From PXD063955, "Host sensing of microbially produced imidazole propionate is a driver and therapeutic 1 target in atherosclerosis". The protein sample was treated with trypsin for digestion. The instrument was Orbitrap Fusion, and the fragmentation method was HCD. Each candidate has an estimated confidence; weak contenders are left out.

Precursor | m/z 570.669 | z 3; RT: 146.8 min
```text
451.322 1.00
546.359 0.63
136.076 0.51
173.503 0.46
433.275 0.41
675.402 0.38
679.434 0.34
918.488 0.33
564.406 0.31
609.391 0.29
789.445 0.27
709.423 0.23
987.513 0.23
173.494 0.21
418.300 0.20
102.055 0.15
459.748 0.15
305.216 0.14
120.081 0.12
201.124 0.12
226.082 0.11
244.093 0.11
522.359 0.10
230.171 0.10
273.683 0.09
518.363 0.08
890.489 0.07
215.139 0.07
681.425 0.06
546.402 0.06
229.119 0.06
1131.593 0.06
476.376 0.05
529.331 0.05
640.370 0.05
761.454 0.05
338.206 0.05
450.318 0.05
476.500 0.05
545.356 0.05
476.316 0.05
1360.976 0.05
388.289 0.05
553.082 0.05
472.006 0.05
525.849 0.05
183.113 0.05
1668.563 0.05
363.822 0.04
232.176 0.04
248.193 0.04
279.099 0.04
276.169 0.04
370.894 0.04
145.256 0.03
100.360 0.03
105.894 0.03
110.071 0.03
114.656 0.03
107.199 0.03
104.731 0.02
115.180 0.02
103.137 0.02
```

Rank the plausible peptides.
[TMTpro]-QLENELDLK[TMTpro]
Confidence in the match: very strong, 99%

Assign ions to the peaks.
451.322 is y1 | 546.359 is b2 | 433.275 is b1 | 675.402 is b3 | 679.434 is y3 | 918.488 is b5 | 564.406 is y2 | 789.445 is b4 | 102.055 is imm E | 305.216 is intact tag | 201.124 is internal LD-CO | 226.082 is internal EN-H2O | 244.093 is internal EN | 518.363 is a2 | 890.489 is a5 | 229.119 is internal LD | 529.331 is b2-NH3 | 761.454 is a4

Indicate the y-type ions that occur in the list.
y1, y2 and y3.

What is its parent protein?
Golgi SNAP receptor complex member 1 (Gosr1, O88630), residues 18 to 26.

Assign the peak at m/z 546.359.
Identity of m/z 546.359: b2 - the first 2 residues (QL), charge 1+.